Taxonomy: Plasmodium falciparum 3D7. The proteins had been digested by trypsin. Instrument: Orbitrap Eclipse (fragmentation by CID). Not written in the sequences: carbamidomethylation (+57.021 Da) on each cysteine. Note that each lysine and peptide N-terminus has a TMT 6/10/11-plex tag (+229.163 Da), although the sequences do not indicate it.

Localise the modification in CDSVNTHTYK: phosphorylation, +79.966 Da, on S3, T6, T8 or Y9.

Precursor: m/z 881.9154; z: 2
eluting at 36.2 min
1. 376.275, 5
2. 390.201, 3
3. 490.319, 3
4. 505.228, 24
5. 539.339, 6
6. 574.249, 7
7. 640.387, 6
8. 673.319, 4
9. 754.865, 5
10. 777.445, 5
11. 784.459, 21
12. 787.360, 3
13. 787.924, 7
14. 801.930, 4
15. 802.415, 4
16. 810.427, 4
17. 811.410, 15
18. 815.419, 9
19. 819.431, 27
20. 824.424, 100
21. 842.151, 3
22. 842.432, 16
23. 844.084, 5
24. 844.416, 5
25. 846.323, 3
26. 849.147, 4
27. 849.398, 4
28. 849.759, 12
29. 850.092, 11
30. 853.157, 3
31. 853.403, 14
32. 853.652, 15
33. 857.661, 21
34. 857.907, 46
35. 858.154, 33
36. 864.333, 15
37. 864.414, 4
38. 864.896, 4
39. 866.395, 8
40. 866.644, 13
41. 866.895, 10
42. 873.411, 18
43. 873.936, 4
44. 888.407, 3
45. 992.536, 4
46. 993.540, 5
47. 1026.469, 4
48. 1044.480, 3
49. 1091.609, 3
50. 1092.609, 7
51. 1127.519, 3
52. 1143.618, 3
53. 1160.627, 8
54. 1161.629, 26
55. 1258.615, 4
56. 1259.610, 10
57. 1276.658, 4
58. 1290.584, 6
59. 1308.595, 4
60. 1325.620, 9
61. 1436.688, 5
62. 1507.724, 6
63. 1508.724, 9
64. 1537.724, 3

The modification is assigned to S3: CDS(+79.97)VNTHTYK. Evidence: y6 at 992.536 and y7 at 1091.609. Fits S3. Does not fit T6. Ion(s) y3 at 640.387, y4 at 777.445 and y6 at 992.536: match for S3, no match for T8. With the modification on S3 there is a fit to y2 at 539.339, y3 at 640.387 and y4 at 777.445; with it on Y9 there is not.

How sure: 99%
Peak assignments: 505.228 [b2]; 1160.627 [y8-98]; 574.249 [b3-98]; 539.339 [y2]; 640.387 [y3]; 376.275 [y1]; 777.445 [y4]; 673.319 [b4-98]; 992.536 [y6]; 787.360 [b5-98]; 1091.609 [y7]; 390.201 [b1]; 888.407 [b6-98]